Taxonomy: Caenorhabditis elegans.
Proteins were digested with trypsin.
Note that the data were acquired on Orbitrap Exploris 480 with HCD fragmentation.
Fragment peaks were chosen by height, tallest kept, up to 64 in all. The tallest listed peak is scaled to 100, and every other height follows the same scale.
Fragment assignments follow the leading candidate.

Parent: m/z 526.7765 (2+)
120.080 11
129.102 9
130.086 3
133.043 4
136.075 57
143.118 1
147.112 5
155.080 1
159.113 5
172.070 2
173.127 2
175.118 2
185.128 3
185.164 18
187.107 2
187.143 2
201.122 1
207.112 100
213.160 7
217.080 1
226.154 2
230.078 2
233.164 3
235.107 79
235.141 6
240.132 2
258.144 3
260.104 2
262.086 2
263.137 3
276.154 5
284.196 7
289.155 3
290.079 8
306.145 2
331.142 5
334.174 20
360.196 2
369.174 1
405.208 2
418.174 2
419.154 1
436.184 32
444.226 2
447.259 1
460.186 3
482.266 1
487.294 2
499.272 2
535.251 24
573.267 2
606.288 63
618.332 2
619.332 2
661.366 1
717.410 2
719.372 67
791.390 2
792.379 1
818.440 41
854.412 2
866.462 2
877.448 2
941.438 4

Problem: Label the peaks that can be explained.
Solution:
207.112	a2
235.107	b2
719.372	y6
606.288	y5
136.075	Y immonium
818.440	y7
436.184	y3
535.251	y4
334.174	b3
185.164	int. VI-CO
129.102	y1-H2O
290.079	int. C[+57.0215]E
213.160	int. VI
284.196	int. VIA
235.141	int. YV-CO
331.142	int. AVC[+57.0215]
276.154	y2
147.112	y1
133.043	C(cam) immonium
185.128	int. IA
460.186	int. AVC[+57.0215]E
263.137	int. YV
258.144	y2-H2O
130.086	y1-NH3
418.174	y3-H2O
444.226	int. IAVC[+57.0215]
262.086	int. C[+57.0215]E-CO
260.104	int. VC[+57.0215]
419.154	y3-NH3
447.259	b4

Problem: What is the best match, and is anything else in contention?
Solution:
  AYVIAVC[+57.0215]EK 0.99

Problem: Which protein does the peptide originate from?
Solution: Cullin-1 (cul-1, Q17389), residues 94 to 102.

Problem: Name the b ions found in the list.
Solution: b2, b3 and b4.

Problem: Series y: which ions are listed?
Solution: y1, y2, y3, y4, y5, y6 and y7.